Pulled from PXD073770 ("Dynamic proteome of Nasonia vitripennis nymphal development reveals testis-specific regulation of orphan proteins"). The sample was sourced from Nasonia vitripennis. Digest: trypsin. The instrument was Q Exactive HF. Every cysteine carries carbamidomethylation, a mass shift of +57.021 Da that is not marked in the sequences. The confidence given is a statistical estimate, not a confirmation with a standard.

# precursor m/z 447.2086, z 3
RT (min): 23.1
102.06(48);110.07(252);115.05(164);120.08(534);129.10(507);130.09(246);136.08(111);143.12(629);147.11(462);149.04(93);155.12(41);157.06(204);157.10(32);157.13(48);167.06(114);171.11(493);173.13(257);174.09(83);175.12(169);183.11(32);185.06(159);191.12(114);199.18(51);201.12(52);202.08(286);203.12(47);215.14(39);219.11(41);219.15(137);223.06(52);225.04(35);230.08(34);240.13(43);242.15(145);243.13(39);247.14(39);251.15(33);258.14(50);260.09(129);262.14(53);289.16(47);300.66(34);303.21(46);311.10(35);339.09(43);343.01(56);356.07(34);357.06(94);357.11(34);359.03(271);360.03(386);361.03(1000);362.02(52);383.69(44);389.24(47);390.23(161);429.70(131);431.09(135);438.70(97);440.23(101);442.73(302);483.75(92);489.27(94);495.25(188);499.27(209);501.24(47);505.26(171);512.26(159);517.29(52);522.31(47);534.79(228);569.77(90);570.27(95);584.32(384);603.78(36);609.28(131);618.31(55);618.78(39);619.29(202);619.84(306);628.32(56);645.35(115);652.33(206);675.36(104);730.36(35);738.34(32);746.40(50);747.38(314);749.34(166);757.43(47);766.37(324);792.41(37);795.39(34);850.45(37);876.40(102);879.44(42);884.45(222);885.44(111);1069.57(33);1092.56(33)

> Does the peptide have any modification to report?
Nope.

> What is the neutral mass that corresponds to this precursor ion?
With 1.00728 as the proton mass, (m/z − 1.00728) × 3 = 1338.604 Da.

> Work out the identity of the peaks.
147.11 y1 +K
262.14 y2 +D
390.23 y3 +K
505.26 y4 +D
652.33 y5 +F
766.37 y6 +N
383.69 y6++
440.23 y7++ +L
483.75 y8++ +S
512.26 y9++ +G
569.77 y10++ +D
202.08 b2 +SN
129.10 y1-H2O
130.09 y1-NH3
749.34 y6-NH3
185.06 b2-NH3
174.09 a2
240.13 GSL-H2O internal
258.14 GSL internal
260.09 DGS internal
120.08 imm F
570.27 y10++ isotope

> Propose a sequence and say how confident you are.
{"SNDGSLNFDKDK": 0.99}

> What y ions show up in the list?
y1, y2, y3, y4, y5, y6, y7, y8, y9 and y10.

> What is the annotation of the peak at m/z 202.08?
The m/z 202.08 peak is b2, meaning the first 2 residues (SN), charge 1+.